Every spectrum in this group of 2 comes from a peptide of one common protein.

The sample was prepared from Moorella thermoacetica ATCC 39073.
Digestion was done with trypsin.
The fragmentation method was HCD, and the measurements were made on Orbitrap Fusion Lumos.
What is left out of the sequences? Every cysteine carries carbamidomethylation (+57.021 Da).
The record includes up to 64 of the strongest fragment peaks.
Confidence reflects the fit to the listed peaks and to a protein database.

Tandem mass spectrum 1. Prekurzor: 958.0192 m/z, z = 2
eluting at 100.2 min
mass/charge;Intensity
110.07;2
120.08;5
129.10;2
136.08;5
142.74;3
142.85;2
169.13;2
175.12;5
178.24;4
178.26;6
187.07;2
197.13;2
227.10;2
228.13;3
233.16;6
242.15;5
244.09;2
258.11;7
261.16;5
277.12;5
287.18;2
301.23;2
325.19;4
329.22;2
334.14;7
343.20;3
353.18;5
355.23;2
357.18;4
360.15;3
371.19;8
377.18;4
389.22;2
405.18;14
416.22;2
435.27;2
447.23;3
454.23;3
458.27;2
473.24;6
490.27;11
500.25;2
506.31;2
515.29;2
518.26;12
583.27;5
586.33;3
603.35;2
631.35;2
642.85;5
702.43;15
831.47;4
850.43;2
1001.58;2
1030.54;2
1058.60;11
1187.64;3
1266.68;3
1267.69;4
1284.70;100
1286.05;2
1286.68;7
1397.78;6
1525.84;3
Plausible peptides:
#1 IFEGAIPEGK(ac)EPVALFR - 90%
Peak identities: y1 +R 175.12, y3 +LF 435.27, y4 +A 506.31, y6 +PV 702.43, y7 +E 831.47, y8 +K(ac) 1001.58, y9 +G 1058.60, y10 +E 1187.64, y11 +P 1284.70, y11^2 642.85, y12 +I 1397.78, y14 +GA 1525.84, b2 +IF 261.16, b4 +EG 447.23, b5 +A 518.26, b6 +I 631.35, y11-H2O 1266.68, b5-H2O 500.25, a2 233.16, a5 490.27, a6 603.35, int. PV-CO 169.13, int. EG 187.07, int. PV 197.13, int. PE 227.10, int. GK(ac) 228.13, int. GAI 242.15, int. EGA 258.11, int. FE 277.12, int. FEG 334.14, int. EGK(ac) 357.18, int. EGAI 371.19, int. FEGA 405.18, int. PEGK(ac) 454.23, int. PEGK(ac)E 583.27, imm F 120.08, y11-H2O M+1 1267.69

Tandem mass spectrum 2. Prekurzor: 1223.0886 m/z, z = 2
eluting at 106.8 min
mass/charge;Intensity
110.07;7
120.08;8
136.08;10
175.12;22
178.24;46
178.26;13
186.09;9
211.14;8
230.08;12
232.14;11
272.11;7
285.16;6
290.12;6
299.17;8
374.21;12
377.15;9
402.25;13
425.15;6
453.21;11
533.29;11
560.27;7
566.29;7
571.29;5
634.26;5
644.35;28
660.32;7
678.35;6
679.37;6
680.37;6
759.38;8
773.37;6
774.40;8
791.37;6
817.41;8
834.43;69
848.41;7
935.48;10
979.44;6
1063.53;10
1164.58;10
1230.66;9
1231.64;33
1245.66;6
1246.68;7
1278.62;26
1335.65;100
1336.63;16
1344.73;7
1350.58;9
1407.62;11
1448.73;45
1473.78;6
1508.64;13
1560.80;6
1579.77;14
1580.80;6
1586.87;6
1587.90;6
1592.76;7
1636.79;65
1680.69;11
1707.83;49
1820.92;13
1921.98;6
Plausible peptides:
#1 GMTFSTLAGMIGGGTQTPGFMGIGR - 99%
Peak identities: y1 +R 175.12, y2 +G 232.14, y4 +GI 402.25, y5 +M 533.29, y6 +F 680.37, y8 +PG 834.43, y9 +T 935.48, y10 +Q 1063.53, y11 +T 1164.58, y13 +GG 1278.62, y14 +G 1335.65, y15 +I 1448.73, y16 +M 1579.77, y17 +G 1636.79, y18 +A 1707.83, y19 +L 1820.92, y20 +T 1921.98, b3 +GMT 290.12, y8-NH3 817.41, b3-H2O 272.11, b8-H2O 791.37, b9-H2O 848.41, b10-H2O 979.44, int. IGGG 285.16, imm F 120.08

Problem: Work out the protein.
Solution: Carbon monoxide dehydrogenase/acetyl-CoA synthase subunit alpha (P27988).

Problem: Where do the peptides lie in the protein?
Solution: IFEGAIPEGKEPVALFR (7-23), GMTFSTLAGMIGGGTQTPGFMGIGR (625-649).

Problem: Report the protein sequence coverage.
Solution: Covered residues: 42/729 (6%).